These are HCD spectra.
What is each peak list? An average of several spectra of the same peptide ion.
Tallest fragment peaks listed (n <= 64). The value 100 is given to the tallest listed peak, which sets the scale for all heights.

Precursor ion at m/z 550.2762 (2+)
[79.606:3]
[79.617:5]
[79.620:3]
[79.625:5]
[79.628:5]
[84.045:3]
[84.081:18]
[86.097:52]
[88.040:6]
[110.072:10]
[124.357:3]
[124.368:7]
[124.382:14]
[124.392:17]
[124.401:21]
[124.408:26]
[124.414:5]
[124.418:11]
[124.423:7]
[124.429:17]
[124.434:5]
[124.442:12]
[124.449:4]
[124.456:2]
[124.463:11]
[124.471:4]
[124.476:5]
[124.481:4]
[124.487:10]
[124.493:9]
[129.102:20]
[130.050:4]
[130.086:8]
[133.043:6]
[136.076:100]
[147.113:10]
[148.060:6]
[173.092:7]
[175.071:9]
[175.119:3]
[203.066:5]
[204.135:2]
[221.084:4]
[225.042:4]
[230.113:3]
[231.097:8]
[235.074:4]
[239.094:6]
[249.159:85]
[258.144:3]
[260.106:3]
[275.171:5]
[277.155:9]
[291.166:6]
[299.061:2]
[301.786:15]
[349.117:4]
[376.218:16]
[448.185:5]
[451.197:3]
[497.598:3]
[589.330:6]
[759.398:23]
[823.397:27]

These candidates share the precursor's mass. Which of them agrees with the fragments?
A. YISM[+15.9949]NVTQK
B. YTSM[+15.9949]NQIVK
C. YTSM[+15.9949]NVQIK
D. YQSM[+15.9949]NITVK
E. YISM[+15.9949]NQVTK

A (YISM[+15.9949]NVTQK). Ion types: b and y; matched: 6 for A, 1 for B, 1 for C, 1 for D and 4 for E.

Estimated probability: 99%
Annotation: y1 at 147.11, y2 at 275.17, y3 at 376.22, y5 at 589.33, y7 at 823.40, b2 at 277.16, y1-H2O at 129.10, y1-NH3 at 130.09, y2-NH3 at 258.14, y7-CH4SO at 759.40, a2 at 249.16, internal-TQ at 230.11, internal-SM[+15.9949] at 235.07, internal-SM[+15.9949]N at 349.12, internal-SM[+15.9949]NV at 448.19, imm. Q-NH3 at 84.05, imm. K-NH3 at 84.08, imm. L/I at 86.10, imm. Y at 136.08